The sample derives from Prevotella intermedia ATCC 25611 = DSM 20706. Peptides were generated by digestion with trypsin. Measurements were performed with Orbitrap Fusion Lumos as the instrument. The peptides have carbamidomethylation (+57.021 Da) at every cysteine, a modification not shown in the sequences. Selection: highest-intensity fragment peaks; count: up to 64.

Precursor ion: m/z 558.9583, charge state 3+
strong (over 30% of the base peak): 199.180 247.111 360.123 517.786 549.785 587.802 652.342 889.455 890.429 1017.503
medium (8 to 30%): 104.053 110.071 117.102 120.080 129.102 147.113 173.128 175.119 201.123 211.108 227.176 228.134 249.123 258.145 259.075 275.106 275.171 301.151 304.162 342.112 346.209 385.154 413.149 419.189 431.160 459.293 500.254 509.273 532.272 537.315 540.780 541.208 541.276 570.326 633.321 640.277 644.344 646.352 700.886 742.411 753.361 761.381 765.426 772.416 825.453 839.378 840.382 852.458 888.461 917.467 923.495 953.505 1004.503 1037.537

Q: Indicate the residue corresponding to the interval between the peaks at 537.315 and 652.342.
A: The gap is 115.027, which matches aspartate (D), residue mass 115.027.

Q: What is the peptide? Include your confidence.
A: ME[Methyl]LLHNASIDAYKR
Reliability: 0.90

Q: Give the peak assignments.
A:
y5: 652.34
a2: 247.11
y10 2+: 587.80
b2: 275.11
y9: 1037.54
y4: 537.32
y12 2+: 700.89
y11 2+: 644.34
y13 2+: 772.42
y7: 852.46
y1: 175.12
imm. M: 104.05
y8: 923.50
y6: 765.43
imm. H: 110.07

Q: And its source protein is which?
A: SIMPL domain-containing protein (CTM46_00955, A0A246EWB2), residues 177 to 190 (not unique: other genes encoding it, 12).